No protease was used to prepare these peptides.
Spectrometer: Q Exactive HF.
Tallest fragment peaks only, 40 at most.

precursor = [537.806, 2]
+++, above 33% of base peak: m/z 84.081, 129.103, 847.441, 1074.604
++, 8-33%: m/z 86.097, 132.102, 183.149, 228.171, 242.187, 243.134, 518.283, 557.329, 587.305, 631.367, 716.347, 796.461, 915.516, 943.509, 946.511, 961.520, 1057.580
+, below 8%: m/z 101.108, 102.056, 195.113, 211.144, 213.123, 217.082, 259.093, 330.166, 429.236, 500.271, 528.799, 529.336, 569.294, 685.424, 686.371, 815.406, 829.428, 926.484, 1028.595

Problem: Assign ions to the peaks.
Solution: 84.08 (imm. K-NH3) | 86.10 (imm. L/I) | 101.11 (a1) | 102.06 (imm. E) | 132.10 (y1) | 211.14 (b2-NH3) | 228.17 (b2) | 243.13 (y2-H2O) | 330.17 (int. SEL) | 429.24 (int. VSEL) | 500.27 (y4-H2O) | 518.28 (y4) | 528.80 (prec-H2O(2+)) | 529.34 (a5) | 557.33 (b5) | 631.37 (y5) | 685.42 (b6) | 796.46 (b7-H2O) | 829.43 (y7-H2O) | 847.44 (y7) | 915.52 (a8) | 926.48 (b8-NH3) | 943.51 (b8) | 946.51 (y8) | 1074.60 (prec)

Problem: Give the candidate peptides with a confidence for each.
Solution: KVSELKEEL
Reliability: 99%
Lower-ranked matches: none close

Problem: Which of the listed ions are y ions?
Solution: y1, y4, y5, y7 and y8.